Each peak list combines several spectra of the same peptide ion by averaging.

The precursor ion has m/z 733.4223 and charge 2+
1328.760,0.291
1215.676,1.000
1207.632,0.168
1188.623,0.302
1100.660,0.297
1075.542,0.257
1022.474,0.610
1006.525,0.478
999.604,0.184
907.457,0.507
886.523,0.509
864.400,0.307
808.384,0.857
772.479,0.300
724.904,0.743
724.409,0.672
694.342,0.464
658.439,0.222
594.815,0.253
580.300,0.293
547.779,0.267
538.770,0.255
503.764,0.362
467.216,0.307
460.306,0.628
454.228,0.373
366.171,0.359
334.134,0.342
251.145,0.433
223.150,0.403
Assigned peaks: 1215.676 y11, 808.384 b7, 724.904 prec-NH3^2, 724.409 prec-H2O^2, 460.306 y4, 886.523 y8, 907.457 b8, 1006.525 b9, 694.342 b6, 251.145 b2, 223.150 a2, 454.228 b8^2, 503.764 b9^2, 366.171 b3, 467.216 b4, 1188.623 b11-H2O, 772.479 y7, 1100.660 y10, 580.300 b5, 1328.760 y12, 1075.542 b10-H2O, 538.770 b10-NH3^2, 594.815 b11-H2O^2, 658.439 y6, 999.604 y9
Peptide matches:
1. HLDTLNNVVSLLK (confident, 99%)
Modifications: none
Molecular formula: C65H112N18O20
Calculated mass: 1464.8300 Da
Intensity explained: 86%

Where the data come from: This sample is of Zea mays origin. Fragmentation mode: CID.